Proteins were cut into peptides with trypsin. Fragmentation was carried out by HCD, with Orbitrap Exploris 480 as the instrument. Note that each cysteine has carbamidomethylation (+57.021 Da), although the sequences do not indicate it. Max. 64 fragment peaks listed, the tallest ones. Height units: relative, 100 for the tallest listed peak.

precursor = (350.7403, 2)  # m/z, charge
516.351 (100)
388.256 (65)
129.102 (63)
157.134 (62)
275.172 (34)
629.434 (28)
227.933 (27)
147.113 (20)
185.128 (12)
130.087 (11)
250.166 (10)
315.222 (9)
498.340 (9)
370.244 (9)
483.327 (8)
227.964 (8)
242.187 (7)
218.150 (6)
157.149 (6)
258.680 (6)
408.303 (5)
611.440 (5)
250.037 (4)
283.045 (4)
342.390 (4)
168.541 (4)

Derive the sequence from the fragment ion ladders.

The neutral mass is 699.466 Da for the 2+ precursor at m/z 350.7403.

y series read C-terminus first; origin at water plus a proton (19.018):
y1 147.113: +128.095 = K
y2 218.150: +71.037 = A
y3 275.172: +57.022 = G
y4 388.256: +113.084 = L/I
y5 516.351: +128.095 = K
y6 629.434: +113.083 = L/I
Spacing between the final y ion and MH+: 71.04 = A

We read the b series from the N-terminus, starting from a proton (1.007):
b2 185.128: +184.121 = maybe A + L/I; order not shown
b(n) 483.327: +298.199 = an open gap
Final b -> MH+ less water: 199.14 = maybe A + K; order not shown

The match is the peptide ALKLGAK. Its calculated mass is 699.464 Da. The masses do not tell L from I, so that choice is not read from the ladders.

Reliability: 98%
Peak identities:
129.102	y1-H2O
130.087	y1-NH3
147.113	y1
157.134	a2
185.128	b2
218.150	y2
242.187	int. LK
250.166	y5-NH3^2
258.680	y5^2
275.172	y3
315.222	y6^2
370.244	y4-H2O
388.256	y4
483.327	b5
516.351	y5
629.434	y6